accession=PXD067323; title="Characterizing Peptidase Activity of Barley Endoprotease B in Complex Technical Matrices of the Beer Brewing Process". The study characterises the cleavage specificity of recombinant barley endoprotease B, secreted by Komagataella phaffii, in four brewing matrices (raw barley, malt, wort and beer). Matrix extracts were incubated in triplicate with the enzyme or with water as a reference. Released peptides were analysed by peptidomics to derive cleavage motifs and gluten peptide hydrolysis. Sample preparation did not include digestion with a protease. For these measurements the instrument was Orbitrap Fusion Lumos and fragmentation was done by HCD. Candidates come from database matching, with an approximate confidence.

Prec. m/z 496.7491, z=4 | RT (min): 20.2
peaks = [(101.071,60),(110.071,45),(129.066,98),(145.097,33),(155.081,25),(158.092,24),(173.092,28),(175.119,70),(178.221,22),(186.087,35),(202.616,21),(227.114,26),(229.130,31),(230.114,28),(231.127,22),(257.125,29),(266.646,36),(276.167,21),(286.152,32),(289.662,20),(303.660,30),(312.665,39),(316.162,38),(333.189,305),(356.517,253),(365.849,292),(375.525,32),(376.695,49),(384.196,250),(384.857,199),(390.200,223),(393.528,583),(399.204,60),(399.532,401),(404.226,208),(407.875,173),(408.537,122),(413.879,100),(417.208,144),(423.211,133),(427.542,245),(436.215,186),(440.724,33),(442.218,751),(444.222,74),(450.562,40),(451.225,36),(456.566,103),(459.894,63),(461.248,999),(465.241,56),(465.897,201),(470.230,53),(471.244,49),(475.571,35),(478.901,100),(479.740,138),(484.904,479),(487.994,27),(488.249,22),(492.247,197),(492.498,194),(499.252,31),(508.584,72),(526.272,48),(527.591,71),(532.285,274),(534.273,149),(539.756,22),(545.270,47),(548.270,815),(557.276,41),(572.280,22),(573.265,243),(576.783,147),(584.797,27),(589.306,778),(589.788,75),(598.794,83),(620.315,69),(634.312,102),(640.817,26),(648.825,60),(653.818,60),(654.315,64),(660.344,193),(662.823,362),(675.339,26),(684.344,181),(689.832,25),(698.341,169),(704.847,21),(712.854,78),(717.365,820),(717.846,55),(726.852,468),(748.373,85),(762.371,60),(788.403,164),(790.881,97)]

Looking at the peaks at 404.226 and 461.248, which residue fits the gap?
The gap is 57.022, which matches glycine (G), residue mass 57.021.

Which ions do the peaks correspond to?
mz,ion
101.071,internal AG-CO
110.071,imm H
129.066,internal AG
145.097,internal TA-CO
155.081,internal TA-H2O
158.092,b3++
173.092,internal TA
175.119,y1
186.087,internal GAG
202.616,y4++
227.114,b2-NH3
230.114,internal TAG
231.127,y5++
257.125,internal AGAG
266.646,y6++
276.167,y2
286.152,y7-H2O++
316.162,y3-NH3
333.189,y3
365.849,b10+++
399.532,b11+++
404.226,y4
423.211,b12+++
442.218,b13+++
444.222,b4
451.225,b8++
461.248,y5
465.897,b14+++
471.244,y16+++
479.740,b9++
484.904,b15+++
492.247,prec-H2O++++
492.498,prec-NH3++++
508.584,b16+++
527.591,b17+++
532.285,y6
539.756,b10-NH3++
545.270,a5
548.270,b10++
557.276,y18+++
572.280,y7-NH3
573.265,b5
589.306,y7
589.788,b11-H2O++
598.794,b11++
634.312,b12++
653.818,b13-H2O++
654.315,b13-NH3++
660.344,y8
662.823,b13++
689.832,b14-NH3++
698.341,b14++
717.365,y9
717.846,b15-H2O++
726.852,b15++
762.371,b16++
788.403,y10
790.881,b17++

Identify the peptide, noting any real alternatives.
SRAEETRAGHTAGAGAGAGTR (99%)

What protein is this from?
Oleosin (LOC123447301, A0A8I6XLI2, Hordeum vulgare), residues 224 to 244 (shared; other genes: 1).

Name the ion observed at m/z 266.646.
The peak at m/z 266.646 is the ion y6++, which here means the last 6 residues (AGAGTR), charge 2+.